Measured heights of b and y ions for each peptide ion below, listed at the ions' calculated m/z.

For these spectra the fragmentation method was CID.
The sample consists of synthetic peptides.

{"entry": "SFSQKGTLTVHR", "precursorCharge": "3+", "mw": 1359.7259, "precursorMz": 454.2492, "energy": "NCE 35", "mz_values": [156.593, 175.119, 206.127, 235.108, 256.651, 289.650, 312.178, 313.193, 318.161, 322.140, 368.685, 392.227, 411.246, 450.198, 456.275, 475.751, 512.294, 520.304, 563.820, 578.293, 593.814, 625.378, 635.315, 637.354, 726.426, 736.362, 783.447, 849.446, 911.542, 950.494, 1049.563], "intensity_values": [1, 2, 1, 9, 3, 1, 6, 3, 1, 1, 1, 1, 9, 1, 1, 1, 14, 5, 100, 1, 3, 2, 1, 2, 1, 2, 2, 2, 1, 1, 1], "ion": ["y_2 2+", "y_1", "y_3 2+", "b_2", "y_4 2+", "b_5 2+", "y_2", "y_5 2+", "b_6 2+", "b_3", "b_7 2+", "y_7 2+", "y_3", "b_4", "y_8 2+", "b_9 2+", "y_4", "y_9 2+", "y_10 2+", "b_5", "b_11 2+", "y_5", "b_6", "y_11 2+", "y_6", "b_7", "y_7", "b_8", "y_8", "b_9", "b_10"]}

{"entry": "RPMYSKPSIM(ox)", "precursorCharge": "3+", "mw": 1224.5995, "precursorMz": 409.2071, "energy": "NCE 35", "mz_values": [166.053, 193.104, 254.161, 274.636, 279.137, 296.162, 318.152, 339.678, 366.169, 382.200, 385.202, 421.210, 463.222, 474.242, 486.730, 530.784, 535.256, 548.265, 591.317, 635.297, 678.349, 841.412, 860.445], "intensity_values": [27, 1, 27, 2, 3, 2, 5, 5, 2, 27, 11, 2, 8, 4, 21, 100, 1, 7, 5, 4, 10, 1, 1], "ion": ["y_1", "b_3 2+", "b_2", "b_4 2+", "y_2", "y_5 2+", "b_5 2+", "y_6 2+", "y_3", "b_6 2+", "b_3", "y_7 2+", "y_4", "b_8 2+", "y_8 2+", "b_9 2+", "y_9 2+", "b_4", "y_5", "b_5", "y_6", "y_7", "b_7"]}

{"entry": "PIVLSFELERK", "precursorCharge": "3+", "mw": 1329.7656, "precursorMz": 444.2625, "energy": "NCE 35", "mz_values": [147.113, 152.111, 211.144, 216.632, 273.174, 303.214, 310.213, 337.695, 411.229, 423.297, 432.257, 454.745, 510.329, 511.287, 545.341, 560.822, 592.837, 617.364, 657.397, 674.383, 786.440, 821.452, 899.524, 908.484, 1021.568, 1028.566], "intensity_values": [1, 1, 7, 1, 4, 4, 2, 1, 2, 1, 4, 4, 3, 14, 6, 100, 1, 27, 2, 2, 3, 1, 1, 1, 1, 1], "ion": ["y_1", "y_2 2+", "b_2", "y_3 2+", "y_4 2+", "y_2", "b_3", "y_5 2+", "y_6 2+", "b_4", "y_3", "y_7 2+", "b_5", "y_8 2+", "y_4", "y_9 2+", "b_10 2+", "y_10 2+", "b_6", "y_5", "b_7", "y_6", "b_8", "y_7", "y_8", "b_9"]}

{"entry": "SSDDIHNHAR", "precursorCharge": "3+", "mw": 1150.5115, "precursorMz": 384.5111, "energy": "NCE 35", "mz_values": [175.071, 175.119, 192.111, 246.156, 249.133, 290.098, 317.662, 328.138, 374.204, 383.215, 385.159, 405.125, 431.718, 453.689, 489.207, 489.231, 497.258, 518.209, 532.747, 634.317, 655.268], "intensity_values": [18, 18, 1, 1, 2, 2, 4, 1, 31, 1, 1, 4, 10, 2, 100, 100, 3, 1, 24, 1, 1], "ion": ["b_2", "y_1", "y_3 2+", "y_2", "y_4 2+", "b_3", "y_5 2+", "b_6 2+", "y_6 2+", "y_3", "b_7 2+", "b_4", "y_7 2+", "b_8 2+", "b_9 2+", "y_8 2+", "y_4", "b_5", "y_9 2+", "y_5", "b_6"]}

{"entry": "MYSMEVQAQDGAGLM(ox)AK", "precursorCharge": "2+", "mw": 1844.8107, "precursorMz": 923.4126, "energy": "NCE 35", "mz_values": [295.111, 365.185, 382.143, 453.721, 478.269, 489.240, 513.184, 535.291, 553.269, 602.803, 606.328, 642.226, 663.349, 667.324, 732.845, 741.295, 776.361, 778.376, 857.892, 869.353, 906.435, 940.390, 977.472, 1068.449, 1105.531, 1183.476, 1204.599, 1240.497, 1311.534, 1333.642, 1368.556, 1464.682, 1481.640, 1551.714, 1628.675], "intensity_values": [1, 18, 5, 1, 8, 1, 3, 38, 1, 1, 10, 16, 43, 1, 5, 33, 23, 55, 5, 35, 52, 21, 93, 26, 100, 31, 54, 6, 35, 24, 9, 11, 22, 4, 15], "ion": ["b_2", "y_3", "b_3", "y_9 2+", "y_4", "y_10 2+", "b_4", "y_5", "y_11 2+", "y_12 2+", "y_6", "b_5", "y_7", "y_13 2+", "y_14 2+", "b_6", "y_15 2+", "y_8", "y_16 2+", "b_7", "y_9", "b_8", "y_10", "b_9", "y_11", "b_10", "y_12", "b_11", "b_12", "y_13", "b_13", "y_14", "b_14", "y_15", "b_15"]}

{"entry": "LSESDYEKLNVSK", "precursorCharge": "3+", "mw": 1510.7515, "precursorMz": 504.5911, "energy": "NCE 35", "mz_values": [147.113, 201.123, 234.145, 280.674, 330.166, 333.213, 344.721, 409.243, 417.198, 447.256, 490.774, 532.225, 533.259, 548.288, 560.340, 591.804, 656.325, 683.330, 688.435, 699.841, 817.478, 824.331, 952.426, 980.541, 1065.510, 1095.568, 1179.553, 1182.600], "intensity_values": [1, 9, 1, 1, 1, 1, 1, 1, 1, 1, 6, 1, 1, 2, 1, 19, 63, 1, 1, 100, 1, 1, 1, 1, 1, 1, 1, 1], "ion": ["y_1", "b_2", "y_2", "y_5 2+", "b_3", "y_3", "y_6 2+", "y_7 2+", "b_4", "y_4", "y_8 2+", "b_5", "b_9 2+", "y_9 2+", "y_5", "y_10 2+", "y_11 2+", "b_12 2+", "y_6", "y_12 2+", "y_7", "b_7", "b_8", "y_8", "b_9", "y_9", "b_10", "y_10"]}

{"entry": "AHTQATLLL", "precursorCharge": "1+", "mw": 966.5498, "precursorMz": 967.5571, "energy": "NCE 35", "mz_values": [358.270, 438.210, 509.247, 530.355, 610.294, 658.413, 723.378, 759.461, 836.462, 896.520], "intensity_values": [1, 3, 7, 1, 7, 2, 44, 2, 100, 1], "ion": ["y_3", "b_4", "b_5", "y_5", "b_6", "y_6", "b_7", "y_7", "b_8", "y_8"]}

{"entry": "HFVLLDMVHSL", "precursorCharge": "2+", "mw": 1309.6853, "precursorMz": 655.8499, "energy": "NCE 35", "mz_values": [219.134, 285.135, 351.168, 356.193, 363.203, 384.203, 455.261, 464.252, 478.257, 497.287, 513.786, 546.787, 586.302, 587.320, 590.303, 610.371, 701.329, 725.398, 814.413, 856.439, 927.497, 955.507, 1026.565, 1092.566, 1173.634, 1179.598], "intensity_values": [2, 12, 1, 5, 1, 5, 3, 2, 1, 7, 1, 19, 6, 3, 100, 13, 4, 9, 4, 2, 9, 15, 15, 1, 2, 1], "ion": ["y_2", "b_2", "y_6 2+", "y_3", "b_6 2+", "b_3", "y_4", "y_8 2+", "b_8 2+", "b_4", "y_9 2+", "b_9 2+", "y_5", "y_10 2+", "b_10 2+", "b_5", "y_6", "b_6", "y_7", "b_7", "y_8", "b_8", "y_9", "b_9", "y_10", "b_10"]}

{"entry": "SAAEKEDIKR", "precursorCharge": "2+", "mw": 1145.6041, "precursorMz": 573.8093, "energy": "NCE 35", "mz_values": [175.119, 230.114, 244.129, 303.214, 359.156, 366.164, 394.735, 416.298, 459.256, 487.251, 494.775, 530.293, 531.325, 616.294, 660.367, 731.321, 788.462, 844.405, 917.505, 972.500, 988.542, 1059.579], "intensity_values": [29, 14, 7, 7, 50, 2, 20, 71, 40, 15, 100, 37, 67, 16, 92, 52, 74, 23, 27, 27, 14, 3], "ion": ["y_1", "b_3", "b_5 2+", "y_2", "b_4", "b_7 2+", "y_6 2+", "y_3", "y_7 2+", "b_5", "y_8 2+", "y_9 2+", "y_4", "b_6", "y_5", "b_7", "y_6", "b_8", "y_7", "b_9", "y_8", "y_9"]}

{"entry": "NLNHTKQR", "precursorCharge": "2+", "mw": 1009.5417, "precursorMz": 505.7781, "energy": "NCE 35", "mz_values": [175.119, 228.134, 240.122, 290.646, 303.178, 335.193, 342.177, 392.215, 418.722, 431.272, 448.757, 479.236, 532.320, 580.284, 669.379, 708.379, 783.422, 836.437, 896.506], "intensity_values": [26, 17, 8, 4, 24, 7, 14, 100, 16, 41, 46, 88, 53, 14, 40, 15, 41, 18, 2], "ion": ["y_1", "b_2", "b_4 2+", "b_5 2+", "y_2", "y_5 2+", "b_3", "y_6 2+", "b_7 2+", "y_3", "y_7 2+", "b_4", "y_4", "b_5", "y_5", "b_6", "y_6", "b_7", "y_7"]}

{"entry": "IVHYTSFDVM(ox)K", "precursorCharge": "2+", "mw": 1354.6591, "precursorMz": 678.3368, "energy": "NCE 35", "mz_values": [213.160, 294.148, 328.160, 350.219, 351.184, 393.217, 422.199, 424.719, 482.232, 508.244, 513.282, 572.261, 605.284, 614.330, 701.362, 742.344, 843.392, 848.430, 963.457, 1006.455, 1062.526, 1143.514, 1209.561, 1242.582], "intensity_values": [1, 3, 1, 16, 3, 8, 1, 1, 1, 5, 69, 100, 21, 24, 1, 8, 25, 3, 9, 23, 4, 5, 24, 1], "ion": ["b_2", "y_2", "y_5 2+", "b_3", "b_6 2+", "y_3", "y_7 2+", "b_7 2+", "b_8 2+", "y_4", "b_4", "y_9 2+", "b_10 2+", "b_5", "b_6", "y_6", "y_7", "b_7", "b_8", "y_8", "b_9", "y_9", "b_10", "y_10"]}

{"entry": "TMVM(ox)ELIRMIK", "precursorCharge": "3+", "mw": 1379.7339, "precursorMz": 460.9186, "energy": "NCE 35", "mz_values": [147.113, 196.122, 233.095, 260.197, 274.173, 332.164, 387.257, 391.237, 451.778, 479.199, 495.759, 525.296, 547.338, 561.279, 574.830, 608.242, 617.821, 640.350, 660.423, 773.507, 834.410, 902.549, 1049.585], "intensity_values": [1, 1, 7, 1, 1, 1, 1, 1, 4, 1, 1, 13, 1, 1, 100, 1, 1, 5, 1, 1, 1, 1, 1], "ion": ["y_1", "y_3 2+", "b_2", "y_2", "y_4 2+", "b_3", "y_6 2+", "y_3", "y_7 2+", "b_4", "b_8 2+", "y_8 2+", "y_4", "b_9 2+", "y_9 2+", "b_5", "b_10 2+", "y_10 2+", "y_5", "y_6", "b_7", "y_7", "y_8"]}